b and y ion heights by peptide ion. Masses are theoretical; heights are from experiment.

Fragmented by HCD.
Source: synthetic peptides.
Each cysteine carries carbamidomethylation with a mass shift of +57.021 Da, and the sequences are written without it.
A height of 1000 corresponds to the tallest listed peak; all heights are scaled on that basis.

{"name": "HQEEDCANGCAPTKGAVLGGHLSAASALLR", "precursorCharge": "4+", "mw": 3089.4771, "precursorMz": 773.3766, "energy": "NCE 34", "m_z": [175.1190, 266.1248, 288.2030, 395.1674, 519.8063, 521.1882, 524.2100, 548.3171, 559.3562, 576.8278, 630.3933, 633.3699, 639.2369, 701.4304, 730.6532, 741.0672, 746.9333, 788.4625, 797.3586, 799.2675, 810.9808, 856.4321, 861.5047, 863.8491, 870.3047, 899.4463, 901.5466, 910.0311, 945.5496, 984.3476, 1038.6055, 1054.0757, 1152.6484, 1265.7324, 1364.8009, 1492.8595], "rel_int": [229, 205, 36, 48, 60, 96, 84, 48, 145, 48, 181, 60, 120, 289, 72, 36, 96, 1000, 48, 120, 96, 48, 72, 48, 157, 48, 518, 277, 48, 60, 60, 84, 217, 120, 60, 48], "ann": ["y_1+", "b_2+", "y_2+", "b_3+", "y_10++", "b_9++", "b_4+", "y_11++", "y_5+", "y_12++", "y_6+", "y_13++", "b_5+", "y_7+", "b_21+++", "y_23+++", "y_16++", "y_8+", "b_23+++", "b_6+", "y_17++", "y_26+++", "y_18++", "b_16++", "b_7+", "y_27+++", "y_9+", "y_19++", "y_20++", "b_8+", "y_10+", "y_22++", "y_12+", "y_13+", "y_14+", "y_16+"]}

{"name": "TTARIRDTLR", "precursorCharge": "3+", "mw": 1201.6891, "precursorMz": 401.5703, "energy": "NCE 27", "m_z": [175.1190, 203.1026, 288.2030, 350.2166, 387.2350, 389.2507, 407.7301, 458.2540, 500.8042, 504.2776, 514.7960, 543.3250, 551.3280], "rel_int": [140, 80, 20, 80, 1000, 200, 280, 100, 260, 100, 140, 380, 60], "ann": ["y_1+", "b_2+", "y_2+", "b_6++", "y_6++", "y_3+", "b_7++", "b_8++", "y_8++", "y_4+", "b_9++", "b_5+", "y_9++"]}

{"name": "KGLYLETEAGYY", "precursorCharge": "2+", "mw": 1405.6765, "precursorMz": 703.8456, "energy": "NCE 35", "m_z": [182.0812, 299.2078, 345.1445, 462.2711, 575.3552, 704.3978, 805.4454, 934.4880, 1005.5251, 1062.5466, 1225.6100], "rel_int": [1000, 40, 220, 120, 90, 260, 90, 210, 70, 410, 70], "ann": ["y_1+", "b_3+", "y_2+", "b_4+", "b_5+", "b_6+", "b_7+", "b_8+", "b_9+", "b_10+", "b_11+"]}

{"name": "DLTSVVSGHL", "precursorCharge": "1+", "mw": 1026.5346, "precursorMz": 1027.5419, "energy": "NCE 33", "m_z": [229.1183, 269.1608, 326.1823, 330.1660, 413.2143, 417.1980, 512.2827, 516.2664, 611.3511, 615.3348, 698.3832, 702.3668, 759.3883, 896.4472], "rel_int": [200, 900, 510, 180, 1000, 140, 600, 180, 100, 100, 150, 30, 30, 240], "ann": ["b_2+", "y_2+", "y_3+", "b_3+", "y_4+", "b_4+", "y_5+", "b_5+", "y_6+", "b_6+", "y_7+", "b_7+", "b_8+", "b_9+"]}

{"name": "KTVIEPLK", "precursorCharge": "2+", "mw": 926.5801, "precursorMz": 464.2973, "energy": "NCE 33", "m_z": [147.1128, 230.1499, 260.1969, 329.2183, 357.2496, 391.2445, 442.3024, 486.2922, 571.3450, 599.3763, 668.3978, 698.4447, 781.4818, 799.4924], "rel_int": [383, 53, 96, 43, 1000, 21, 43, 160, 202, 213, 43, 415, 128, 660], "ann": ["y_1+", "b_2+", "y_2+", "b_3+", "y_3+", "b_7++", "b_4+", "y_4+", "b_5+", "y_5+", "b_6+", "y_6+", "b_7+", "y_7+"]}

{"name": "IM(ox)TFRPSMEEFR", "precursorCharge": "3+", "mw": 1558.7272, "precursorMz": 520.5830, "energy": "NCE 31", "m_z": [175.1190, 261.1267, 322.1874, 333.1756, 448.2025, 451.2299, 526.2531, 580.2725, 599.7873, 650.3112, 711.3130, 723.8289, 895.3978], "rel_int": [50, 70, 180, 20, 20, 30, 30, 40, 130, 1000, 10, 520, 90], "ann": ["y_1+", "b_2+", "y_2+", "b_5++", "y_7++", "y_3+", "y_8++", "y_4+", "y_9++", "y_10++", "y_5+", "y_11++", "y_7+"]}

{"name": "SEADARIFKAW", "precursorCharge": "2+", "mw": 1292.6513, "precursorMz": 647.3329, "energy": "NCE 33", "m_z": [205.0972, 217.0819, 276.1343, 288.1190, 372.1878, 403.1460, 404.2292, 446.2636, 474.1831, 503.7771, 509.7694, 539.2957, 545.2880, 551.2977, 603.8170, 630.2842, 664.3817, 743.3682, 820.4828, 890.4366, 891.5200, 1006.5469, 1018.5316, 1077.5840, 1089.5687], "rel_int": [580, 640, 470, 90, 20, 60, 120, 230, 20, 20, 50, 130, 1000, 50, 50, 180, 20, 160, 50, 390, 230, 160, 620, 310, 180], "ann": ["y_1+", "b_2+", "y_2+", "b_3+", "b_7++", "b_4+", "y_3+", "y_7++", "b_5+", "y_8++", "b_9++", "y_9++", "b_10++", "y_4+", "y_10++", "b_6+", "y_5+", "b_7+", "y_6+", "b_8+", "y_7+", "y_8+", "b_9+", "y_9+", "b_10+"]}

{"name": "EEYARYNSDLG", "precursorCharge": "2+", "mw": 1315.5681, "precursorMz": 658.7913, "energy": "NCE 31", "m_z": [189.1234, 259.0925, 304.1503, 422.1558, 564.7333, 649.2940, 812.3574, 824.3897, 895.4268, 926.4003, 1013.4323, 1058.4901, 1128.4592, 1187.5327], "rel_int": [410, 290, 20, 30, 50, 80, 40, 70, 130, 100, 60, 270, 1000, 20], "ann": ["y_2+", "b_2+", "y_3+", "b_3+", "b_9++", "b_5+", "b_6+", "y_7+", "y_8+", "b_7+", "b_8+", "y_9+", "b_9+", "y_10+"]}

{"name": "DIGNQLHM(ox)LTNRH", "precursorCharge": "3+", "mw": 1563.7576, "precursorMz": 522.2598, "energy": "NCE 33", "m_z": [156.0768, 229.1183, 286.1397, 312.1779, 394.1976, 400.1827, 426.2208, 462.7271, 519.2691, 527.2685, 583.2984, 640.3525, 668.8306, 725.3726, 787.3879, 924.4468, 1037.5309], "rel_int": [360, 220, 30, 20, 40, 10, 60, 160, 90, 110, 60, 150, 1000, 10, 100, 90, 20], "ann": ["y_1+", "b_2+", "b_3+", "y_2+", "y_6++", "b_4+", "y_3+", "y_7++", "y_8++", "y_4+", "y_9++", "y_5+", "y_11++", "y_12++", "y_6+", "y_7+", "y_8+"]}

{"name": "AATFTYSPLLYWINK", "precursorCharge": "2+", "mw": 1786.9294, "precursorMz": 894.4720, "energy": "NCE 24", "m_z": [147.1128, 244.1292, 261.1557, 374.2398, 391.1976, 492.2453, 560.3191, 567.3213, 655.3086, 723.3824, 823.4349, 836.4665, 949.5505, 1046.6033, 1133.6354, 1296.6987, 1397.7463, 1544.8148], "rel_int": [110, 230, 220, 160, 60, 140, 430, 90, 90, 280, 120, 70, 60, 1000, 980, 760, 590, 100], "ann": ["y_1+", "b_3+", "y_2+", "y_3+", "b_4+", "b_5+", "y_4+", "y_9++", "b_6+", "y_5+", "y_13++", "y_6+", "y_7+", "y_8+", "y_9+", "y_10+", "y_11+", "y_12+"]}

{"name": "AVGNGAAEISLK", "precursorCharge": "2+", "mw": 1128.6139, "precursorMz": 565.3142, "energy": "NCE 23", "m_z": [147.1128, 171.1128, 228.1343, 260.1969, 342.1772, 347.2289, 399.1987, 451.7507, 460.3130, 470.2358, 480.2614, 529.7957, 589.3555, 660.3926, 670.3155, 731.4298, 783.3995, 788.4512, 902.4942, 959.5156], "rel_int": [40, 420, 80, 30, 90, 120, 30, 30, 70, 30, 90, 110, 90, 270, 10, 120, 20, 290, 120, 1000], "ann": ["y_1+", "b_2+", "b_3+", "y_2+", "b_4+", "y_3+", "b_5+", "y_9++", "y_4+", "b_6+", "y_10++", "y_11++", "y_5+", "y_6+", "b_8+", "y_7+", "b_9+", "y_8+", "y_9+", "y_10+"]}